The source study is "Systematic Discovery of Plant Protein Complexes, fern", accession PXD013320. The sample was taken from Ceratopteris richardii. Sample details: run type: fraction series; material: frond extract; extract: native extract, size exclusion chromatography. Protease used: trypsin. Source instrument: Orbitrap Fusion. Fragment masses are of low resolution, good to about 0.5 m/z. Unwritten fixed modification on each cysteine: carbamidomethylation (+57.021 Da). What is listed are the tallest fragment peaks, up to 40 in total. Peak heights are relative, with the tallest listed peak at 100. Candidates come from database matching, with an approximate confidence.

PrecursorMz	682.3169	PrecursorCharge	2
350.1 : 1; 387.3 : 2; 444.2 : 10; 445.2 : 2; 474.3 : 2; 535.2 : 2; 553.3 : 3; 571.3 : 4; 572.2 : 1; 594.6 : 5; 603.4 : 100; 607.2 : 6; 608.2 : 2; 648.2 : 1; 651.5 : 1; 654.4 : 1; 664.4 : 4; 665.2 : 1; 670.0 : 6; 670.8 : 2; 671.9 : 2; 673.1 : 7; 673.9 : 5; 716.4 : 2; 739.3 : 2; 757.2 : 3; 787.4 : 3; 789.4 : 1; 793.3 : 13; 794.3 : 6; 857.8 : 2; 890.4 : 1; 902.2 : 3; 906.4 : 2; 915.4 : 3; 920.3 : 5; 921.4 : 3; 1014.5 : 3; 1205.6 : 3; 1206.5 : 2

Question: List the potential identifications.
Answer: SAPDSIWYGPDR (prob. 0.99)

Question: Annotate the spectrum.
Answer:
y4	444.2
y5	607.2
y6	793.3
y7	906.4
y10	1205.6
y10²⁺	603.4
b6	571.3
b7	757.2
b8	920.3
b6-H2O	553.3
b7-H2O	739.3
b8-H2O	902.2
y4 isotope	445.2
b6 isotope	572.2
y5 isotope	608.2
y6 isotope	794.3
b8 isotope	921.4
y10 isotope	1206.5

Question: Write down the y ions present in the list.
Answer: y4, y5, y6, y7 and y10.